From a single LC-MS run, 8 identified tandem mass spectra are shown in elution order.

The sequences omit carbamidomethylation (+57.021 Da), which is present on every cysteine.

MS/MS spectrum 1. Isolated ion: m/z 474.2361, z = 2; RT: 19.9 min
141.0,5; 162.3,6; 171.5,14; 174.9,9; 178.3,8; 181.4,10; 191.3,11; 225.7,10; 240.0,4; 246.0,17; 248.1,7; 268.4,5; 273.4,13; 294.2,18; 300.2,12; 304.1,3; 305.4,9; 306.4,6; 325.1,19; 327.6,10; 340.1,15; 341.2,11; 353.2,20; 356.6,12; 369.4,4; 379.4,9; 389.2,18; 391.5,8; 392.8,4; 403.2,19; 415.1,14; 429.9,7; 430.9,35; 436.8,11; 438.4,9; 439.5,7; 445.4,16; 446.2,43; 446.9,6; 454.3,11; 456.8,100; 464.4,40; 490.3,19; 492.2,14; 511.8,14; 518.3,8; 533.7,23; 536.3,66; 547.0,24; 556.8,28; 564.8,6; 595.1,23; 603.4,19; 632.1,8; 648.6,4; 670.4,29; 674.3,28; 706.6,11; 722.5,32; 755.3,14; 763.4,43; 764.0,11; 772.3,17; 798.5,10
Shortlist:
1) ALDDMQVR - probable
Identified fragments: y6 763.4; b6 674.3; b7-H2O 755.3; b4 415.1; b3 300.2; a5 518.3

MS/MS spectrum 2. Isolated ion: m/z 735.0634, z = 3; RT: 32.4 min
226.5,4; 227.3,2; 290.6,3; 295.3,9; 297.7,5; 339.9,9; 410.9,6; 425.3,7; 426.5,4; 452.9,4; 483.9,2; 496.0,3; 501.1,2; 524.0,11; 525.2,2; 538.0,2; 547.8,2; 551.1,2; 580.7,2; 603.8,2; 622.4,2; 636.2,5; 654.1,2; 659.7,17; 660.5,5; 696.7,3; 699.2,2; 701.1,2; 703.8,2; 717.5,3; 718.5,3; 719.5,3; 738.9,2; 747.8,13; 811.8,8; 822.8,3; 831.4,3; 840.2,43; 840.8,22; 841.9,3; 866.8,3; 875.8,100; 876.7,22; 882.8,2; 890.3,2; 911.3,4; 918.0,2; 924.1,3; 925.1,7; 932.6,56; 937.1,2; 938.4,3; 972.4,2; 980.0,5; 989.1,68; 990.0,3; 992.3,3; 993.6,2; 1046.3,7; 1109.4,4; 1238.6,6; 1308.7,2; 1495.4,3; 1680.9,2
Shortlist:
1) ILLIAGQGETLQDAQDKAYR - secure
Identified fragments: y16++ 875.8; y18++ 989.1; y17++ 932.6; y15++ 840.2; y18+++ 659.7; y13++ 747.8; b5 524.0; b3 339.9; y14++ 811.8; b4 452.9; b11 1109.4; y16-H2O++ 866.8; b5 13C 525.2

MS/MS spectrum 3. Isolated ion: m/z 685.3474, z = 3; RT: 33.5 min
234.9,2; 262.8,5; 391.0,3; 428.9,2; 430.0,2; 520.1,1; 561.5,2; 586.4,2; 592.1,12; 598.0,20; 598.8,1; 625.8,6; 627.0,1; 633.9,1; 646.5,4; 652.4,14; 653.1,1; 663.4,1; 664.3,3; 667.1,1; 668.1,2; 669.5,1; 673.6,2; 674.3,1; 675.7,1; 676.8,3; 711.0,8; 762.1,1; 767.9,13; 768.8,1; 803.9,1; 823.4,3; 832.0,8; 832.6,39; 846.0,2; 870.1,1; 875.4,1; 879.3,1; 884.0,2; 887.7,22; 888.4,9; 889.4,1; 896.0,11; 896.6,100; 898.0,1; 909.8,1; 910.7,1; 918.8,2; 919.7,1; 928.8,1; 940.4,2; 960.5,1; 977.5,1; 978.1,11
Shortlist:
1) VYQENGLEAAFSQAKAEAK - secure
Identified fragments: y17++ 896.6; y16++ 832.6; y17-NH3++ or y17-H2O++ 887.7; y17+++ 598.0; y18+++ 652.4; y15++ 767.9; y17-H2O+++ or y17-NH3+++ 592.1; y18++ 978.1; y14++ 711.0; y12++ 625.8; b2 262.8; b3 391.0; y16-H2O++ 823.4; b17++ 918.8; y11++ 561.5; a2 234.9

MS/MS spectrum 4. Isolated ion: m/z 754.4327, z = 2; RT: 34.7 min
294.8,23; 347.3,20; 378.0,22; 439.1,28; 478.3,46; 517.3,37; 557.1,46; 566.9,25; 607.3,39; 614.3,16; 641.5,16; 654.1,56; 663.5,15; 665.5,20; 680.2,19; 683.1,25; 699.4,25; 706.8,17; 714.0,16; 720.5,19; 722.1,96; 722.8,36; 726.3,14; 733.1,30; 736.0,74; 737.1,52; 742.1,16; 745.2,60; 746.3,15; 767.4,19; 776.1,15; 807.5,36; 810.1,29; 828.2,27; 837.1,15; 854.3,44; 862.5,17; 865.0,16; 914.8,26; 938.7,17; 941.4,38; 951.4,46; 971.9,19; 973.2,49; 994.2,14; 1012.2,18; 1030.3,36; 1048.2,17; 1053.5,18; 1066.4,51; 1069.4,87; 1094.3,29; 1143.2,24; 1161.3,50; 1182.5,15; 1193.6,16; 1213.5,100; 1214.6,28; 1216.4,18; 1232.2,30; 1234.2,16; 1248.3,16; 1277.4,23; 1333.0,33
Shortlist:
1) VLIIGASSSYGLATR - secure
Identified fragments: y11 1069.4; p-H2O++ 745.2; b7 654.1; b12 1161.3; b5-H2O 478.3; y8 854.3; y9 941.4; y5 517.3; b4 439.1; b9 828.2; y3 347.3; y6 680.2; y7 767.4; y10 1012.2; y12 1182.5

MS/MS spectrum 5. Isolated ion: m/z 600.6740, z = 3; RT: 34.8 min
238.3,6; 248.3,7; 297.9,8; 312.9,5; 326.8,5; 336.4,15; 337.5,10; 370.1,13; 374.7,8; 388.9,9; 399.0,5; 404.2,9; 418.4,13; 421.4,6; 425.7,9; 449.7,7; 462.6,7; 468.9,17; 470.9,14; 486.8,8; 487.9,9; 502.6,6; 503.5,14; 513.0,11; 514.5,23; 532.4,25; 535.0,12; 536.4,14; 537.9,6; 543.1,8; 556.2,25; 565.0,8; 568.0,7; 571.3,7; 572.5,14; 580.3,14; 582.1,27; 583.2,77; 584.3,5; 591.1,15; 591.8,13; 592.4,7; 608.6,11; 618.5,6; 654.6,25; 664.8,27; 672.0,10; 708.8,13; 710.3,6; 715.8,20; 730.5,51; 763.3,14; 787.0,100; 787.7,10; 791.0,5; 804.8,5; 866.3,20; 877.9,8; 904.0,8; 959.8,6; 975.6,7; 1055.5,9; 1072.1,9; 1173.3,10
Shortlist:
1) NILMIGPTGVGKTELTR - secure
Identified fragments: y15++ 787.0; b12-NH3++ 583.2; y14++ 730.5; y13++ 664.8; b15++ 763.3; y11++ 580.3; b12++ 591.8; y12++ 608.6

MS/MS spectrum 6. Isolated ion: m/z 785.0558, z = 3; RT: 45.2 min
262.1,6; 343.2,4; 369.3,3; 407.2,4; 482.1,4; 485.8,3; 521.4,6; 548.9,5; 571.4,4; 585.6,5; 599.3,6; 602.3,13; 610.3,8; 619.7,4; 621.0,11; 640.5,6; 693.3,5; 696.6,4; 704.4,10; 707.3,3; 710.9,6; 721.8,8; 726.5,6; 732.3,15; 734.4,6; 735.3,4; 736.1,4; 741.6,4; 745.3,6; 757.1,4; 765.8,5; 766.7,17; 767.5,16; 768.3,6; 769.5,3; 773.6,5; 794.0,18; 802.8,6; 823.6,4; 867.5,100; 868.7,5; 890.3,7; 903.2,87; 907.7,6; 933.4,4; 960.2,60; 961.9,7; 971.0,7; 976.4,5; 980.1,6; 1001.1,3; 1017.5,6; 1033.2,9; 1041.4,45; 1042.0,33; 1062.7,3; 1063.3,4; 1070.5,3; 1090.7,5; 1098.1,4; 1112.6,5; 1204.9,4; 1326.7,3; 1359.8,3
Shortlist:
1) ASIYNAFPYEGVKELTEFM[Oxidation]K - probable
Identified fragments: y14++ 867.5; y15++ 903.2; y16++ 960.2; y8 or y17++ 1041.4; y13++ 794.0; b6-H2O 602.3; y18++ 1098.1; y11 1326.7

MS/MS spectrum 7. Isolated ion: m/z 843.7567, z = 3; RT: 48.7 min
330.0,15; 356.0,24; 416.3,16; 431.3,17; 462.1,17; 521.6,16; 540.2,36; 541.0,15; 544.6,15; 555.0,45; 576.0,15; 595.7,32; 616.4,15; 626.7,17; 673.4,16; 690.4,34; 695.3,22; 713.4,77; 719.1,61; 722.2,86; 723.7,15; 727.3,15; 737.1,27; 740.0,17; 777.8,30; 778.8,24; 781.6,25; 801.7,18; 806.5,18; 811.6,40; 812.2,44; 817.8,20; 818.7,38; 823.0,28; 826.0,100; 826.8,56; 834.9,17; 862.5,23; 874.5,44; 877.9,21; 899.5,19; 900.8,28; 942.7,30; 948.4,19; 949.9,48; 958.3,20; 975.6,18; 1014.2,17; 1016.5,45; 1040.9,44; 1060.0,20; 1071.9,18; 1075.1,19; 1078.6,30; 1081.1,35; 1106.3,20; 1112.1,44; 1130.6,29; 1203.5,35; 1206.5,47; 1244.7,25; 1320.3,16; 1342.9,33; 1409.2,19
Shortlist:
1) YGFIGQVLAYDPETQMATIQQR - probable
Identified fragments: b14++ 777.8; y8 975.6; y3 431.3; y4 544.6; b13++ 727.3

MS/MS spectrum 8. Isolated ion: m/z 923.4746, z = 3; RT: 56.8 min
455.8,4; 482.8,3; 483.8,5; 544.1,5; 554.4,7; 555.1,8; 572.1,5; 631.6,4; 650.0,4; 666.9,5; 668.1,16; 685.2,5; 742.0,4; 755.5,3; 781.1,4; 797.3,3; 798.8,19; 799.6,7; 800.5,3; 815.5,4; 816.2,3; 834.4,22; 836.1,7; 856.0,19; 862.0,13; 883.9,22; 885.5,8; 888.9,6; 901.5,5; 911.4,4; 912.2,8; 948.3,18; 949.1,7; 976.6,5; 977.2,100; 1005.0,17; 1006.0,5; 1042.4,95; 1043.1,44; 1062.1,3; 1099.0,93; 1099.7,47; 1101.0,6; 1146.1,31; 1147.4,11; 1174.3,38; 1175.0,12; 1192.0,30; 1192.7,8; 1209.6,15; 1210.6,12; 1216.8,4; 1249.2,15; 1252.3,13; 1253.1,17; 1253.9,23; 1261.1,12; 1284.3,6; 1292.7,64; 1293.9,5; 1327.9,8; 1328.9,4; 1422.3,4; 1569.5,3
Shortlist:
1) LASNWLMGEVSAYLNSEKVELADTK - secure
Identified fragments: y18++ 977.2; y19++ 1042.4; y20++ 1099.0; y23++ 1292.7; y21++ 1192.0; y15++ 834.4; y16++ 883.9; y17++ 948.3; y22++ 1249.2; b23-H2O++ 1252.3; b23++ 1261.1; y8-H2O 885.5; b5 572.1; b6 685.2; y13++ 755.5

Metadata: Species of origin: Trichococcus patagoniensis. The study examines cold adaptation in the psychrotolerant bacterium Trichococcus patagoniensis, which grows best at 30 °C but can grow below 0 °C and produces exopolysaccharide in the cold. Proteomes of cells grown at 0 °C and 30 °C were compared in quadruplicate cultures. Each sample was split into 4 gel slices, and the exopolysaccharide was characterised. Sample conditions: strain: DSM 18806T; material: cells; treatment: growth at 30 °C; extract: French press lysate, in-gel tryptic digest; fraction: gel slice b. Digestion was done with trypsin. Measured on LTQ Orbitrap (CID). Fragment tolerance: 0.5 m/z.